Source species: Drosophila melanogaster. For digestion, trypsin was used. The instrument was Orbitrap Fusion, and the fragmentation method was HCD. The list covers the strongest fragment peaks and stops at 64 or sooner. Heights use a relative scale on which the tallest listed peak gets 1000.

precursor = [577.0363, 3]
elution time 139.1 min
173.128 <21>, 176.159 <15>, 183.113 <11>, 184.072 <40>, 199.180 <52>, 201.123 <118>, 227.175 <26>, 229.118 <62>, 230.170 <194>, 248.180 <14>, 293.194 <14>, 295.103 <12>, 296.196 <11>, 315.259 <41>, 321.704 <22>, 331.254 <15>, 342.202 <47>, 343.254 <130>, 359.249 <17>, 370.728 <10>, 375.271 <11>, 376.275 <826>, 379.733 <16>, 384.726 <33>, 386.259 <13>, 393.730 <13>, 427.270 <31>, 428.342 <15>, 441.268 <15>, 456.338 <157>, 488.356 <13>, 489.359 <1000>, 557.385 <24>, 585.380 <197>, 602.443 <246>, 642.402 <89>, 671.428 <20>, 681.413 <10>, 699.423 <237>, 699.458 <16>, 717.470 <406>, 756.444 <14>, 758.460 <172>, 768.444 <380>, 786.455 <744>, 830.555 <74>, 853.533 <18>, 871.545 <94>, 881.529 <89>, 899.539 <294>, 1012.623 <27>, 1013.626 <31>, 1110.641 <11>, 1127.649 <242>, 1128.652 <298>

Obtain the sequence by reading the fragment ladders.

With m/z 577.0363 and charge 3+, the precursor has a neutral mass of 1728.087 Da.

y-ion ladder, read starting at the C-terminus, from H2O plus a proton (19.018):
y1 376.275: +357.257 = K(+229.16)
y2 489.359: +113.084 = L/I
y3 602.443: +113.084 = L/I
y4 717.470: +115.027 = D
y5 830.555: +113.085 = L/I
Taking the last y ion from MH+ leaves 898.54 = a gap, not read here

b ladder from the N-terminus, baseline proton = 1.007:
b1 343.254: +342.247 = L/I with the terminal +229.16
b2 456.338: +113.084 = L/I
b3 585.380: +129.042 = E
b4 642.402: +57.022 = G
b5 699.423: +57.021 = G
b6 786.455: +87.032 = S
b7 899.539: +113.084 = L/I
b8 1012.623: +113.084 = L/I
b9 1127.649: +115.026 = D
From the final b ion to the full peptide (MH+, water subtracted): 583.43 = a gap, not read here

So the match is (tmt)-LLEGGSLLDIIK(tmt), and its mass works out to 1728.080 Da. The ladders do not distinguish L from I.

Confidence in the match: 0.99
Ions assigned: 173.128 [int. SL-CO], 183.113 [int. SL-H2O], 199.180 [int. LL-CO], 201.123 [int. SL], 227.175 [int. LL], 229.118 [int. LD], 230.170 [cleaved tag], 315.259 [a1], 342.202 [int. LLD], 343.254 [b1], 359.249 [y1-NH3], 376.275 [y1], 428.342 [a2], 456.338 [b2], 489.359 [y2], 557.385 [a3], 585.380 [b3], 602.443 [y3], 642.402 [b4], 671.428 [a5], 681.413 [b5-H2O], 699.423 [b5], 699.458 [y4-H2O], 717.470 [y4], 758.460 [a6], 768.444 [b6-H2O], 786.455 [b6], 830.555 [y5], 871.545 [a7], 881.529 [b7-H2O], 899.539 [b7], 1012.623 [b8], 1013.626 [b8 M+1], 1127.649 [b9], 1128.652 [b9 M+1]